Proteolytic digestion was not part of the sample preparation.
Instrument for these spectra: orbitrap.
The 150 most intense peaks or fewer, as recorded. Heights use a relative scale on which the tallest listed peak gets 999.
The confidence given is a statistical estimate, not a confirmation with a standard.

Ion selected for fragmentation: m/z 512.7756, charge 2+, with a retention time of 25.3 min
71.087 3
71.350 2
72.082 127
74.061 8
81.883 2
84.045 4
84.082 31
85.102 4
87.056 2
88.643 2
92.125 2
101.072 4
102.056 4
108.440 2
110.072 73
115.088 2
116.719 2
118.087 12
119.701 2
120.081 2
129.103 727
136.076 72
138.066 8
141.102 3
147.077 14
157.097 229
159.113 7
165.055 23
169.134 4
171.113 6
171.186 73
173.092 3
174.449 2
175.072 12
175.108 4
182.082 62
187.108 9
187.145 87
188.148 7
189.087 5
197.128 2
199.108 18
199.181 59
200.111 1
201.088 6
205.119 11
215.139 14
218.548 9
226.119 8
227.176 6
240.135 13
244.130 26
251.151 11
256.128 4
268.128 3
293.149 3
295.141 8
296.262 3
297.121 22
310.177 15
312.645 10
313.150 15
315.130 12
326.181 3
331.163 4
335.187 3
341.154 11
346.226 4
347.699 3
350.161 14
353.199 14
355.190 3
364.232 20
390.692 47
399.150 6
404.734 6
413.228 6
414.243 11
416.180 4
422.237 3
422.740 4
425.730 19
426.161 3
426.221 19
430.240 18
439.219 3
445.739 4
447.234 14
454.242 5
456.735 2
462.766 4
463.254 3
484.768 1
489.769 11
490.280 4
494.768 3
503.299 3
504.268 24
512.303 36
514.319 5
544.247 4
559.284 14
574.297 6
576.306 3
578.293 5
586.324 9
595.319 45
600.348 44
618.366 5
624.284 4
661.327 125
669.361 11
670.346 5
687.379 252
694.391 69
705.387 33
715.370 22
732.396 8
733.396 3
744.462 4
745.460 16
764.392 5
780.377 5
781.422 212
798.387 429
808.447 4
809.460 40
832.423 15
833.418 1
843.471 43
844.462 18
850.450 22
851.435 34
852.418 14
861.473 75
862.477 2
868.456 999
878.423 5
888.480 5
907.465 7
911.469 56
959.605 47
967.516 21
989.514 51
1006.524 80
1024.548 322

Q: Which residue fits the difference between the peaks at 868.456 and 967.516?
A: The observed gap, 99.060, agrees with the residue mass of valine (V), 99.068.

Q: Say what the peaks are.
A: 182.082 -> y1+ +Y, 310.177 -> y2+ +K, 439.219 -> y3+ +E, 595.319 -> y4+ +R, 694.391 -> y5+ +V, 347.699 -> y5++, 781.422 -> y6+ +S, 868.456 -> y7+ +S, 967.516 -> y8+ +V, 157.097 -> b2+ +GV, 244.130 -> b3+ +S, 331.163 -> b4+ +S, 715.370 -> b7+ +VRE, 843.471 -> b8+ +K, 422.237 -> b8++, 293.149 -> y2-NH3+, 578.293 -> y4-NH3+, 764.392 -> y6-NH3+, 850.450 -> y7-H2O+, 851.435 -> y7-NH3+, 425.730 -> y7-H2O++, 426.221 -> y7-NH3++, 226.119 -> b3-H2O+, 313.150 -> b4-H2O+, 413.228 -> b8-H2O++, 129.103 -> a2+, 687.379 -> a7+, 504.268 -> prec-NH3++, 1024.548 -> prec+, 147.077 -> int(SS-CO), 159.113 -> int(VS-CO), 175.072 -> int(SS), 187.108 -> int(VS), 430.240 -> int(SSVR), 72.082 -> imm(V), 84.045 -> imm(E-H2O), 84.082 -> imm(K-NH3), 102.056 -> imm(E), 136.076 -> imm(Y)

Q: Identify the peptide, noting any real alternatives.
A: GVSSVREKY [very strong]

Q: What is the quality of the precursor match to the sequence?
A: The calculated value is m/z 512.7747, and the resulting error is +1.7 ppm.